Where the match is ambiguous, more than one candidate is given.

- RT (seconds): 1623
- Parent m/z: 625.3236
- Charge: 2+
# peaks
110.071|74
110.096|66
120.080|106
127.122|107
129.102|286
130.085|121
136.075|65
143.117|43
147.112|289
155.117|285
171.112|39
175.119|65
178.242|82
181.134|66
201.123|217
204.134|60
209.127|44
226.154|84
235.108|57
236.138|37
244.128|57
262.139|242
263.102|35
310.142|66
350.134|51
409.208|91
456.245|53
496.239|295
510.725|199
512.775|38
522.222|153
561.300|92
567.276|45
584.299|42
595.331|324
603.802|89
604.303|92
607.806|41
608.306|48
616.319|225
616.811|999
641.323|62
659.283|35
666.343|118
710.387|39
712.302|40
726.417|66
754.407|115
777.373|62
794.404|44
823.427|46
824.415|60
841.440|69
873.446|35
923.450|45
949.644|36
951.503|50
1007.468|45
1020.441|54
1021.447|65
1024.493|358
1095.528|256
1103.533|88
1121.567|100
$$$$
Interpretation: [+26.0157]-KATEQGISFDK (prob. 90%)
Order not fixed by the main ion series: none
Fragment ions: 120.080 = immonium F, 127.122 = a1, 129.102 = y1-H2O, 130.085 = y1-NH3, 143.117 = int. GI-CO, 147.112 = y1, 155.117 = b1, 171.112 = int. GI, 201.123 = int. IS, 209.127 = b2-NH3, 226.154 = b2, 235.108 = int. SF, 244.128 = y2-H2O, 262.139 = y2, 263.102 = int. FD, 350.134 = int. SFD, 409.208 = y3, 456.245 = b4, 496.239 = y4, 567.276 = b5-NH3, 584.299 = b5, 616.319 = precursor-H2O 2+, 616.811 = precursor-NH3 2+, 641.323 = b6, 666.343 = y6, 726.417 = a7, 754.407 = b7, 777.373 = y7-NH3, 794.404 = y7, 823.427 = b8-H2O, 824.415 = b8-NH3, 841.440 = b8, 923.450 = y8, 1007.468 = y9-NH3, 1024.493 = y9, 1095.528 = y10, 1103.533 = b10

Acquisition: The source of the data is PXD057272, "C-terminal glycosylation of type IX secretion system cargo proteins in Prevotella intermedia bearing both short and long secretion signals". Taxonomy: Prevotella intermedia ATCC 25611 = DSM 20706. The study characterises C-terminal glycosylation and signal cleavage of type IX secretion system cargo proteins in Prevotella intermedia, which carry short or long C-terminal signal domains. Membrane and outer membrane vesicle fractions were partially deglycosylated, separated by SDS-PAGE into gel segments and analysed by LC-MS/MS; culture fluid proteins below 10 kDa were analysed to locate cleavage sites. Experimental condition: strain: ATCC 25611; medium: brain-heart infusion and tryptic soy broth with hemin, vitamin K and cysteine; time: 24 h growth. The digestion used trypsin. Instrument = Orbitrap Fusion Lumos; fragmentation = HCD.